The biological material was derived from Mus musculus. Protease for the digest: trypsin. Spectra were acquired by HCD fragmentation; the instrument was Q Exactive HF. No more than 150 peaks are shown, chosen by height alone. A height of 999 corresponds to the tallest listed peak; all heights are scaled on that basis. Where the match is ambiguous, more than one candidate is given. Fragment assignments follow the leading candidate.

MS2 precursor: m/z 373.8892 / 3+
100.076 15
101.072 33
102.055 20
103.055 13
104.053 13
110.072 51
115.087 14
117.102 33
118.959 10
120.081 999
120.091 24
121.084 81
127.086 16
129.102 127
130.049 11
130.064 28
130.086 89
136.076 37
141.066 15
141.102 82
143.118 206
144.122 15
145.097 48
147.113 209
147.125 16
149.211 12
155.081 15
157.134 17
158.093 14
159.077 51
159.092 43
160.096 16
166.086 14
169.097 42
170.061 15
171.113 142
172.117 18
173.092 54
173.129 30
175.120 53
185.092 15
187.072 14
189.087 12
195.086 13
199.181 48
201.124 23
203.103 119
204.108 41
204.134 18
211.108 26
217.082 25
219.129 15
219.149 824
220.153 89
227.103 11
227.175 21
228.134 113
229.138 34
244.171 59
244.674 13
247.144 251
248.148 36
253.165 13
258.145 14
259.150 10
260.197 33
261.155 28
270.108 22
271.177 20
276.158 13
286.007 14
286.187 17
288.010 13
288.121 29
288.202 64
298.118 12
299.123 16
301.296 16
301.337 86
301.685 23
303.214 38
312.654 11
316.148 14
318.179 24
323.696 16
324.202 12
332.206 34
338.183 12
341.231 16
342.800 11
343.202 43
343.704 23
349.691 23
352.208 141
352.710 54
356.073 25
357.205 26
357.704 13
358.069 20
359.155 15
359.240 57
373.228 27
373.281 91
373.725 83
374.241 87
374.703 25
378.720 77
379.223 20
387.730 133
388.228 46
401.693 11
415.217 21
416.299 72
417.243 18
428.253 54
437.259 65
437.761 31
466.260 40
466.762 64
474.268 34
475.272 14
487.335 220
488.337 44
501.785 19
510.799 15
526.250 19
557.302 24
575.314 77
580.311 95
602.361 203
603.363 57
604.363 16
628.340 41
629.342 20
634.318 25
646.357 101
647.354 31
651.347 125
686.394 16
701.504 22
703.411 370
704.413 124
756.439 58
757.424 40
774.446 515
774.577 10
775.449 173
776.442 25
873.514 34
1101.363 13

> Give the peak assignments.
y1+ +K (147.113); y2+ +R (303.214); y3+ +I (416.299); y4+ +A (487.335); y4++ (244.171); y5+ +D (602.361); y5++ (301.685); y6+ +T (703.411); y6++ (352.208); y7+ +A (774.446); y7++ (387.730); y8+ +V (873.514); y8++ (437.259); y9++ +F (510.799); b2+ +VF (247.144); y1-H2O+ (129.102); y1-NH3+ (130.086); y2-NH3+ (286.187); y6-H2O++ (343.202); y7-H2O+ (756.439); y7-NH3+ (757.424); y7-H2O++ (378.720); y8-H2O++ (428.253); y9-H2O++ (501.785); a2+ (219.149); internal VA-CO (143.118); internal AT-CO (145.097); internal AT-H2O (155.081); internal DA-CO (159.077); internal VA (171.113); internal AT (173.092); internal DA (187.072); internal TD-CO (189.087); internal TD (217.082); internal ATD-H2O (270.108); internal ATD (288.121); internal FVA (318.179); internal AIR (341.231); internal ATDA (359.155); imm(F) (120.081); imm(F) M+1 (121.084); internal VA-CO M+1 (144.122); internal VA M+1 (172.117); a2+ M+1 (220.153); y4++ M+1 (244.674); b2+ M+1 (248.148); y6-H2O++ M+1 (343.704); y6++ M+1 (352.710); y7-H2O++ M+1 (379.223); y8++ M+1 (437.761); y4+ M+1 (488.337); y5+ M+1 (603.363); y5+ M+2 (604.363); y6+ M+1 (704.413); y7+ M+1 (775.449)

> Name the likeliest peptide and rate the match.
VFVATDAIRK
Match probability: 99%
Other contenders: none found

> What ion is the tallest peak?
The peak at m/z 120.081 comes from imm(F), that is, the immonium ion of phenylalanine.